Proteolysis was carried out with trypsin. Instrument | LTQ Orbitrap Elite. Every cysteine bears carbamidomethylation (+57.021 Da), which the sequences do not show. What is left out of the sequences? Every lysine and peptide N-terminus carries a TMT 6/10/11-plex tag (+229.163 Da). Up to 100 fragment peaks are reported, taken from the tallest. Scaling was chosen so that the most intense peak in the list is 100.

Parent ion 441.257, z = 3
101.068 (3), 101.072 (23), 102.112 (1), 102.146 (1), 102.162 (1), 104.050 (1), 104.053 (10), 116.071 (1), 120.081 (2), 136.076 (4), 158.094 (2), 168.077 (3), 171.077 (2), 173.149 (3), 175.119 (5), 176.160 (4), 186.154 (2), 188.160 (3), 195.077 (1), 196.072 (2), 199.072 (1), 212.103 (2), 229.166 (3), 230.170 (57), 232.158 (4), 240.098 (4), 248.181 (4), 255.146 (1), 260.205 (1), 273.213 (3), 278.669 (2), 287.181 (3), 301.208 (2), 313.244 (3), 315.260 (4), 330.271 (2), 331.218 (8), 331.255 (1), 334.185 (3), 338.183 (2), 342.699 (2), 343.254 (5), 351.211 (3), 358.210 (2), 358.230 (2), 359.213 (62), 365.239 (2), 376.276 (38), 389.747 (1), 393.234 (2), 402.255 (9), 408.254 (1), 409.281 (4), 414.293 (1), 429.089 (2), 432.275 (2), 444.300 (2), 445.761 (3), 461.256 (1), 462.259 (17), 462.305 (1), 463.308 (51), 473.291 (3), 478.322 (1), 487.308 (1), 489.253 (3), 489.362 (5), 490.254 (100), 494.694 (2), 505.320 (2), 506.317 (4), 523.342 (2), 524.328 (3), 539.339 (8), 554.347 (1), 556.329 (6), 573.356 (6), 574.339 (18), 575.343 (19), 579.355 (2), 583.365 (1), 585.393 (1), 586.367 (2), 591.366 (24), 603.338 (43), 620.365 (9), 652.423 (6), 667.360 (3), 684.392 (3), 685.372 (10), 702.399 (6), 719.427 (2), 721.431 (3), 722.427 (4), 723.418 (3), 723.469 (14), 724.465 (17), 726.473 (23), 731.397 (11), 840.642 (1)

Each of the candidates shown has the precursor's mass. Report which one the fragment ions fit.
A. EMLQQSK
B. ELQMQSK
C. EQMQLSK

Chosen: A (EMLQQSK). Matching the b and y ions to the spectrum gives 9 for A, 6 for B and 4 for C.

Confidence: 0.99
Fragment annotation: b2 490.254, b1 359.213, cleaved tag 230.170, y2 463.308, b3 603.338, y1 376.276, y3 591.366, immonium Q 101.072, a3 575.343, y3-NH3 574.339, a2 462.259, b4 731.397, immonium M 104.053, a1 331.218, y4-NH3 702.399, y3-H2O 573.356, y2²⁺ 232.158, y4-H2O²⁺ 351.211, y3-H2O²⁺ 287.181, y4 719.427